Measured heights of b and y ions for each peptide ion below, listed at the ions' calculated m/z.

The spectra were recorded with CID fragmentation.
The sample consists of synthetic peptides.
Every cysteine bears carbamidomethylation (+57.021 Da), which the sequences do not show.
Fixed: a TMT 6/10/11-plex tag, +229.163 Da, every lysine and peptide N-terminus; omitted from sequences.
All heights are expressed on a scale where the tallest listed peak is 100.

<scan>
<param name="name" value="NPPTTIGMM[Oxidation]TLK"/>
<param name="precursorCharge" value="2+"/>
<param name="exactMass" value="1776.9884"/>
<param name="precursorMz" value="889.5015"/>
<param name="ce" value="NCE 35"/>
<productMz>717.898 344.213 1434.790 925.505 376.276 853.498 1402.727 489.360 590.407 740.414 1038.589 1041.560 441.266 1337.737 639.366 737.443 1139.637 570.322 910.520 669.372 868.483 1188.595 1240.684 1289.643</productMz>
<abundance>100 40 37 18 17 16 8 7 6 6 6 6 5 5 4 4 4 3 3 2 2 2 2 2</abundance>
<ann>"y11(2+)" "b1" "y11" "y6" "y1" "b6" "b11" "y2" "y3" "b5" "y7" "b8" "b2" "y10" "b4" "y4" "y8" "y8(2+)" "b7" "y10(2+)" "y5" "b9" "y9" "b10"</ann>
</scan>

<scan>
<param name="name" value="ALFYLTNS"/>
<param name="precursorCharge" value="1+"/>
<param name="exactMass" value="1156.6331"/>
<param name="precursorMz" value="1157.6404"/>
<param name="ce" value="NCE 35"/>
<productMz>837.507 724.423 938.555 561.360 1052.598 414.291 857.440</productMz>
<abundance>100 85 67 49 48 19 1</abundance>
<ann>"b5" "b4" "b6" "b3" "b7" "b2" "y7"</ann>
</scan>

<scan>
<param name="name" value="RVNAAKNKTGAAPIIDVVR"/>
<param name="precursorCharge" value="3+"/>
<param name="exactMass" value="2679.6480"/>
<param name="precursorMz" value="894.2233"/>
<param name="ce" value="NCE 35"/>
<productMz>1154.707 836.035 1253.776 373.256 935.583 811.504 1204.241 864.546 882.541 900.065 1010.599 1040.651 1041.644 1111.647 1148.199 785.511 1097.194 1098.715 791.978 1006.125 386.271 734.956 741.457 953.578 970.607 984.109 1212.758 599.383 670.420</productMz>
<abundance>100 20 20 17 14 11 10 7 7 7 7 6 6 6 6 5 5 4 3 3 2 2 2 2 2 2 2 1 1</abundance>
<ann>"b16(2+)" "b9(2+)" "b18(2+)" "y3" "b12(2+)" "y7" "b17(2+)" "b10(2+)" "y8" "b11(2+)" "y10" "b14(2+)" "y16(2+)" "y11" "y18(2+)" "b8(2+)" "b15(2+)" "b6" "y13(2+)" "y15(2+)" "b1" "y12(2+)" "b5" "y9" "y14(2+)" "b13(2+)" "b7" "b3" "b4"</ann>
</scan>

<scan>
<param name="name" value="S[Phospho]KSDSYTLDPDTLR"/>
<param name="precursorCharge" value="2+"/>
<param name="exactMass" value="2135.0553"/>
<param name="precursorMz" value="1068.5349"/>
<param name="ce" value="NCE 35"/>
<productMz>601.330 1535.740 1180.584 389.251 956.485 981.479 930.489 1043.517 716.357 829.441 816.900 870.454 924.937 768.373 1093.552 1420.713 710.860 754.426 841.458 874.413 1307.628 1382.643 504.278 590.796 648.309 654.318 691.825 1206.581 1295.611 1747.819 1961.951 547.280 1739.901</productMz>
<abundance>100 34 20 15 13 13 9 8 6 6 5 5 5 4 4 4 3 3 3 3 3 3 2 2 2 2 2 2 2 2 2 1 1</abundance>
<ann>"y5" "b9" "y10" "y3" "b4" "b13(2+)" "y8" "b5" "y6" "y7" "b10(2+)" "y13(2+)" "b12(2+)" "b9(2+)" "y9" "b8" "b8(2+)" "b2" "b3" "b11(2+)" "b7" "y12" "y4" "y10(2+)" "y11(2+)" "b7(2+)" "y12(2+)" "b6" "y11" "b11" "b13" "y9(2+)" "y13"</ann>
</scan>

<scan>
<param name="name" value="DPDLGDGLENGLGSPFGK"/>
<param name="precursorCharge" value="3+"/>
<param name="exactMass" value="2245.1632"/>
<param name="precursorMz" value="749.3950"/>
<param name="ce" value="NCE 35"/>
<productMz>677.418 821.472 339.213 433.297 580.366 764.450 376.276 1012.515 727.382 670.361 899.431 842.409 1141.557 557.277 674.377 1312.622 1569.759 553.314 702.888 345.197 382.729 845.454 902.968 934.556 1255.600 467.782 617.835 991.577 411.240 496.292 760.401 788.912 951.494 1105.620 1425.706 1482.727</productMz>
<abundance>100 50 21 19 14 14 13 13 12 11 11 9 9 7 7 7 7 6 6 4 4 4 4 4 4 3 3 3 2 2 2 2 2 2 2 1</abundance>
<ann>"y4" "y6" "y4(2+)" "y2" "y3" "y5" "y1" "b8" "b5" "b4" "b7" "b6" "b9" "b3" "y11(2+)" "b11" "b14" "y9(2+)" "y12(2+)" "b1" "y5(2+)" "y15(2+)" "y16(2+)" "y7" "b10" "y7(2+)" "y10(2+)" "y8" "y6(2+)" "y8(2+)" "y13(2+)" "y14(2+)" "y17(2+)" "y9" "b12" "b13"</ann>
</scan>

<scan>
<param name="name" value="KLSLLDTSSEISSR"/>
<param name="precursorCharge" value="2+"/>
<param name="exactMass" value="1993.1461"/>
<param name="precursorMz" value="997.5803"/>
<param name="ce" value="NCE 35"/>
<productMz>866.421 1128.739 867.008 587.428 766.950 1407.733 1294.649 462.267 900.628 700.512 981.448 1013.712 1532.894 787.544 823.492 1094.532 765.374 910.524 1207.616 1820.042 615.397 658.913 678.342 702.429 1229.787 1645.978 591.310 1316.819 349.183 1403.851</productMz>
<abundance>100 85 29 23 18 18 15 11 11 10 9 9 9 8 8 8 5 5 5 4 3 3 3 3 3 3 2 2 1 1</abundance>
<ann>"y8" "b6" "b12(2+)" "b1" "b10(2+)" "y13" "y12" "y4" "b4" "b2" "y9" "b5" "b10" "b3" "b11(2+)" "y10" "y7" "b13(2+)" "y11" "b13" "b7(2+)" "b8(2+)" "y6" "b9(2+)" "b7" "b11" "y5" "b8" "y3" "b9"</ann>
</scan>

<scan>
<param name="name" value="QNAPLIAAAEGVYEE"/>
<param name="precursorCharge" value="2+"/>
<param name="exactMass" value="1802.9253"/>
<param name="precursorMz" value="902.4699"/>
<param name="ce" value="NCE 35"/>
<productMz>1364.774 866.530 440.166 867.373 938.410 1008.604 937.567 1208.684 1079.641 796.336 725.299 543.309 753.446 1261.631 596.256 1051.494 1527.837 1265.705 472.272 1446.711 358.229 277.103 640.362 539.235 1332.668</productMz>
<abundance>100 84 74 66 66 63 58 58 50 45 37 32 32 29 26 16 16 13 11 11 8 5 5 3 3</abundance>
<ann>"b12" "b6" "y3" "y8" "y9" "b8" "b7" "b10" "b9" "y7" "y6" "b3" "b5" "y12" "y5" "y10" "b13" "b11" "b2" "y14" "b1" "y2" "b4" "y4" "y13"</ann>
</scan>

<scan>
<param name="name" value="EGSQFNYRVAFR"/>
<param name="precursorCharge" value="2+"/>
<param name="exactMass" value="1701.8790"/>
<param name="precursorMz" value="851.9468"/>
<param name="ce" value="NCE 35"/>
<productMz>672.844 764.891 1528.775 606.304 631.325 691.357 811.457 892.436 359.213 492.293 778.393 1344.681 1055.500 393.224 503.266 1211.601 644.333 648.394 655.838 1072.569 322.187 416.234 536.788 600.817 925.500 1200.627 1310.669 1381.706</productMz>
<abundance>100 23 19 13 10 10 9 9 7 7 7 7 6 5 5 5 3 3 3 3 2 2 2 2 2 2 2 1</abundance>
<ann>"y11(2+)" "b11(2+)" "b11" "b8(2+)" "b4" "b10(2+)" "y6" "b6" "b1" "y4" "b5" "y11" "b7" "y3" "b3" "b8" "y10(2+)" "y5" "b9(2+)" "y8" "y2" "b2" "y8(2+)" "y9(2+)" "y7" "y9" "b9" "b10"</ann>
</scan>

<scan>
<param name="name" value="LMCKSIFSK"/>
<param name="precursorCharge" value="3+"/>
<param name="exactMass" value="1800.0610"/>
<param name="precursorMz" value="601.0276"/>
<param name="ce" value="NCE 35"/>
<productMz>729.914 539.811 610.376 669.888 713.404 664.394 463.308 496.295 343.254 376.276 810.492 723.460 584.379 474.295 634.325 596.353 1191.699 188.642 991.583 1338.768</productMz>
<abundance>100 77 52 39 37 34 26 21 20 20 18 17 16 14 8 2 2 1 1 1</abundance>
<ann>"y8(2+)" "b5(2+)" "y3" "b7(2+)" "b8(2+)" "y7(2+)" "y2" "b4(2+)" "b1" "y1" "y5" "y4" "y6(2+)" "b2" "b3" "b6(2+)" "b6" "y1(2+)" "b4" "b7"</ann>
</scan>

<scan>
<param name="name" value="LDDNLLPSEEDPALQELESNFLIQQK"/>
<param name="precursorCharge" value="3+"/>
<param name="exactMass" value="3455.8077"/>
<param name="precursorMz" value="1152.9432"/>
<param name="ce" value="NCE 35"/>
<productMz>913.519 632.393 1272.655 745.477 858.561 1005.629 1470.716 504.334 1355.689 800.435 376.276 1206.704 1751.890 1119.672 1335.747 994.057 1097.604 1226.647 1879.949 1638.806 687.351 1577.874 573.308 724.919 853.470 1051.570 1116.091 1329.197 910.012 1448.831 1705.932</productMz>
<abundance>100 29 27 22 20 18 17 15 13 12 11 10 9 8 7 5 5 5 5 4 3 3 2 2 2 2 2 2 1 1 1</abundance>
<ann>"b6" "y3" "y20(2+)" "y4" "y5" "y6" "b11" "y2" "b10" "b5" "y1" "y8" "b14" "y7" "y9" "y15(2+)" "b8" "b9" "b15" "b13" "b4" "y11" "b3" "y10(2+)" "y12(2+)" "y16(2+)" "y17(2+)" "y21(2+)" "y13(2+)" "y10" "y12"</ann>
</scan>

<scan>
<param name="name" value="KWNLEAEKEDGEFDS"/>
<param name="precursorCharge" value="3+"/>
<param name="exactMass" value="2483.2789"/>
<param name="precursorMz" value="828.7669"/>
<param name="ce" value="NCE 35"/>
<productMz>565.342 966.046 444.279 665.382 887.550 1059.078 1155.537 600.861 500.821 799.375 844.011 908.532 587.428 994.556 1129.677 1355.616 387.257 1132.612 1284.579 1484.659</productMz>
<abundance>100 57 36 36 36 36 36 29 21 21 21 21 14 14 14 14 7 7 7 7</abundance>
<ann>"b5(2+)" "b10(2+)" "b3(2+)" "b7(2+)" "b3" "b12(2+)" "y8" "b6(2+)" "b4(2+)" "y12(2+)" "b8(2+)" "b9(2+)" "b1" "b11(2+)" "b5" "y10" "b2(2+)" "b13(2+)" "y9" "y11"</ann>
</scan>

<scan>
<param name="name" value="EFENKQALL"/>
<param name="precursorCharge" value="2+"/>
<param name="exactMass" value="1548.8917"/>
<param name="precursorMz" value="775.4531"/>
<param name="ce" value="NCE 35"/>
<productMz>709.906 653.364 617.845 635.324 915.582 553.816 1191.693 359.213 749.367 1044.625 506.281 801.540 458.295 1106.625</productMz>
<abundance>100 90 46 12 10 9 9 8 5 4 3 3 2 1</abundance>
<ann>"b8(2+)" "b7(2+)" "b6(2+)" "b3" "y6" "b5(2+)" "y8" "b1" "b4" "y7" "b2" "y5" "y6(2+)" "b5"</ann>
</scan>

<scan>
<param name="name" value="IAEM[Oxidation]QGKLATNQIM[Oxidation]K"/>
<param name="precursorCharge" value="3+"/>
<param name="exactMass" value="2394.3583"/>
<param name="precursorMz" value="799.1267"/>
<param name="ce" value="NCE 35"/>
<productMz>880.492 673.399 708.918 759.442 937.034 1027.063</productMz>
<abundance>100 50 50 50 50 50</abundance>
<ann>"b12(2+)" "b8(2+)" "b9(2+)" "b10(2+)" "b13(2+)" "y14(2+)"</ann>
</scan>